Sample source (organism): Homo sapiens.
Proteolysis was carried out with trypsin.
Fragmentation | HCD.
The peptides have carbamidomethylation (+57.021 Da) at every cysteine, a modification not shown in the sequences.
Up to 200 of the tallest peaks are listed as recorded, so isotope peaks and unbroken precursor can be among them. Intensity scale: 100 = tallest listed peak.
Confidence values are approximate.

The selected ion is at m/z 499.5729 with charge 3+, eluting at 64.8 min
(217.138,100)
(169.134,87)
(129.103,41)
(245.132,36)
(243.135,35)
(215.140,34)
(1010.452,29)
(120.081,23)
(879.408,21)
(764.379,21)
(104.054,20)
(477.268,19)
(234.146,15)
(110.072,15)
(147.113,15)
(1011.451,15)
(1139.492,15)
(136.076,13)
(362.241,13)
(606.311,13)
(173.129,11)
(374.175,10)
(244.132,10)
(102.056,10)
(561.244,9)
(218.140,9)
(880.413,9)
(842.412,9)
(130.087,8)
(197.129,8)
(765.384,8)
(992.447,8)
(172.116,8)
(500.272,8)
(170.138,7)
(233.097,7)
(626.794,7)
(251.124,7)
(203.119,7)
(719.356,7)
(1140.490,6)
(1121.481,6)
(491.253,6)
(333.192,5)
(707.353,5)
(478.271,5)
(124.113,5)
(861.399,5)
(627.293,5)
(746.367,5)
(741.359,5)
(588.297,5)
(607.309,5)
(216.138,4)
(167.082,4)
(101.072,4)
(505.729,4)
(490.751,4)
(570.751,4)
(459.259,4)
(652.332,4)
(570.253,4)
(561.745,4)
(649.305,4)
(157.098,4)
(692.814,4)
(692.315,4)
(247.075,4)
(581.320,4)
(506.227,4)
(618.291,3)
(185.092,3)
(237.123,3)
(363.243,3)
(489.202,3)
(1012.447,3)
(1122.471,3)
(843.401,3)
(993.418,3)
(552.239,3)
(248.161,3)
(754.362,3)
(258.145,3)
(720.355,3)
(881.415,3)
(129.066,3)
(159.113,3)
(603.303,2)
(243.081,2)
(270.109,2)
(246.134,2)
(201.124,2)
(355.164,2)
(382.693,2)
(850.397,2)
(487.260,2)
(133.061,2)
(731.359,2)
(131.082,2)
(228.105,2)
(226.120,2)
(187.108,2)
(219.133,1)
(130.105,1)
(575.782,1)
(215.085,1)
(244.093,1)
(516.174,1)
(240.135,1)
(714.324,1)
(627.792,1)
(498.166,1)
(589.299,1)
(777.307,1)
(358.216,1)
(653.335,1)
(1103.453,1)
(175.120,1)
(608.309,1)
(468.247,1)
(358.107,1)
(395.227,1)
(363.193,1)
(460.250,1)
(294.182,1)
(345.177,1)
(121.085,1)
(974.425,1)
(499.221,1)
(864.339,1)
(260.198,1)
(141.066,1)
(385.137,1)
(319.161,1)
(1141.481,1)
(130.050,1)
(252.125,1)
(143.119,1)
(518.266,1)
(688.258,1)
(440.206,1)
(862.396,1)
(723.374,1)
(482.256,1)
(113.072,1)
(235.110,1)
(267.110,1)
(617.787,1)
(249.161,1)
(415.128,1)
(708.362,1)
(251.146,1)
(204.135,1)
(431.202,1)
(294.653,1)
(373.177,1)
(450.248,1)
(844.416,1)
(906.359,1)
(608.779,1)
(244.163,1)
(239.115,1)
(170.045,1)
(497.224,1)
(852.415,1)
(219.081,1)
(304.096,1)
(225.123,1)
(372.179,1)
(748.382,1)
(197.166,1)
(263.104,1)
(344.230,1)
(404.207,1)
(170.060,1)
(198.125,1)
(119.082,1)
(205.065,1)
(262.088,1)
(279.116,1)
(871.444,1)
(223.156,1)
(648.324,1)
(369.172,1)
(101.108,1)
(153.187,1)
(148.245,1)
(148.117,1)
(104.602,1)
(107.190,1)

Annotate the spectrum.
147.113: y1 +K
234.146: y2 +S
362.241: y3 +K
477.268: y4 +N[Deamidated]
606.311: y5 +E
707.353: y6 +T
764.379: y7 +G
382.693: y7²⁺
879.408: y8 +D
440.206: y8²⁺
1010.452: y9 +M
505.729: y9²⁺
1139.492: y10 +E
570.253: y10²⁺
626.794: y11²⁺ +I
692.315: y12²⁺ +M
245.132: b2 +LM
358.216: b3 +I
487.260: b4 +E
129.103: y1-H2O
130.087: y1-NH3
216.138: y2-H2O
344.230: y3-H2O
459.259: y4-H2O
588.297: y5-H2O
294.653: y5-H2O²⁺
345.177: y6-H2O²⁺
746.367: y7-H2O
861.399: y8-H2O
431.202: y8-H2O²⁺
992.447: y9-H2O
993.418: y9-NH3
1121.481: y10-H2O
561.244: y10-H2O²⁺
617.787: y11-H2O²⁺
217.138: a2
215.140: internal IE-CO
219.081: internal MD-CO
225.123: internal IE-H2O
243.135: internal IE
244.132: internal N[Deamidated]K
247.075: internal MD
304.096: internal MDG
374.175: internal MIE
489.202: internal IEMD
101.108: imm K
102.056: imm E
104.054: imm M
130.105: y1-H2O iso1
148.117: y1 iso1
218.140: a2 iso1
246.134: b2 iso1
363.243: y3 iso1
478.271: y4 iso1
506.227: y9²⁺ iso1
561.745: y10-H2O²⁺ iso1
570.751: y10²⁺ iso1
589.299: y5-H2O iso1
607.309: y5 iso1
608.309: y5 iso2
627.293: y11²⁺ iso1
627.792: y11²⁺ iso2
692.814: y12²⁺ iso1
708.362: y6 iso1
765.384: y7 iso1
862.396: y8-H2O iso1
880.413: y8 iso1
881.415: y8 iso2
1011.451: y9 iso1
1012.447: y9 iso2
1140.490: y10 iso1

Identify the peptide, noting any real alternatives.
LMIEMDGTEN[Deamidated]KSK
How sure: 99%
Close rivals: -

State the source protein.
Alpha-enolase (ENO1, P06733), residues 93 to 105.

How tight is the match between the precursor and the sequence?
The m/z calculates to 499.5706, so the error is +4.7 ppm.

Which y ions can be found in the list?
y1, y2, y3, y4, y5, y6, y7, y8, y9, y10, y11 and y12.